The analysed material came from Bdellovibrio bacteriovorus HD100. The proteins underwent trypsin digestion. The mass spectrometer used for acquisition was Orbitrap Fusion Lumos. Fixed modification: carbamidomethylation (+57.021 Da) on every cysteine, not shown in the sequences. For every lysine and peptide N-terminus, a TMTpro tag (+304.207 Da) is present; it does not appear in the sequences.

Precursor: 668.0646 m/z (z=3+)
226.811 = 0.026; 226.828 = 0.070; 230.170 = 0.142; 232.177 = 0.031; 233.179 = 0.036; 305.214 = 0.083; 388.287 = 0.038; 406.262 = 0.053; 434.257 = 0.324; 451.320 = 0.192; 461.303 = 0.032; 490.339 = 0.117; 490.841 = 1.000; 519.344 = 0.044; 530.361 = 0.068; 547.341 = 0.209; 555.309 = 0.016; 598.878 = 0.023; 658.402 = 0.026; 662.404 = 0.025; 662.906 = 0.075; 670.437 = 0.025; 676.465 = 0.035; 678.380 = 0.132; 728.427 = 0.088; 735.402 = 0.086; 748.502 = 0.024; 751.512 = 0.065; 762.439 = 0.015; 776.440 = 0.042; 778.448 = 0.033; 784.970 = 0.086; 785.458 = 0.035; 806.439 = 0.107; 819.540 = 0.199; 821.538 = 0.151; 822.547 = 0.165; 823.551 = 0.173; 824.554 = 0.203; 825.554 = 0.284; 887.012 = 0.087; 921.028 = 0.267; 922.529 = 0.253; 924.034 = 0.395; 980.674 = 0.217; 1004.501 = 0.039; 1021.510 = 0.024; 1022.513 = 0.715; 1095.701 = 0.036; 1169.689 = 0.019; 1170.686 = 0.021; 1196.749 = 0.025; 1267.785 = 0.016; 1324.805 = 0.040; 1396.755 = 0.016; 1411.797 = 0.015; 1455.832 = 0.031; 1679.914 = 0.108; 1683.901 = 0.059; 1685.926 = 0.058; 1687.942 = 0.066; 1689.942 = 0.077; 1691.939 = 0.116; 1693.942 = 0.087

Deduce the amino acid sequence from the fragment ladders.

From precursor m/z 668.0646 and charge 3+, the neutral mass comes to 2001.172 Da.

y series, read from the C-terminus, beginning at water plus a proton (19.018):
y1 451.320: +432.302 = K(+304.21)
y3 980.674: +529.354 = a gap (could be K(+304.21) + P, in either order)
y4 1095.701: +115.027 = D
y5 1196.749: +101.048 = T
y6 1267.785: +71.036 = A
y7 1324.805: +57.020 = G
Whole peptide (MH+) minus the last y ion: 677.37 = a stretch that the mass alone does not identify

Reading from the N-terminal end, the b series starts at a proton (1.007):
b1 434.257: +433.250 = E with the terminal +304.21
b2 547.341: +113.084 = L/I
b3 678.380: +131.039 = M
b4 735.402: +57.022 = G
b5 806.439: +71.037 = A
b7 1022.513: +216.074 = a gap (could be D + T, or E + S, in either order)
Subtract the last b ion from the whole peptide (MH+, less water): 961.66 = a stretch that the mass alone does not identify

So far the sequence reads ELMGATD{529.354}K, with masses in place of the unread parts. I and L are not distinguished.

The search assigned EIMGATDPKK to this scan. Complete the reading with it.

PK(+304.21) weighs 529.355, for the gap of 529.354.
Total: 2001.175 Da calculated, 2001.172 Da from the precursor.

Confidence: firm, 99%
Ions assigned: 305.214 = tag ion; 406.262 = a1; 434.257 = b1; 451.320 = y1; 490.841 = y3^2+; 519.344 = a2; 530.361 = int PK; 547.341 = b2; 598.878 = y5^2+; 662.906 = y7^2+; 678.380 = b3; 728.427 = y8^2+; 735.402 = b4; 776.440 = b9^2+; 778.448 = a5; 784.970 = y9^2+; 806.439 = b5; 980.674 = y3; 1004.501 = b7-18; 1022.513 = b7; 1095.701 = y4; 1196.749 = y5; 1267.785 = y6; 1324.805 = y7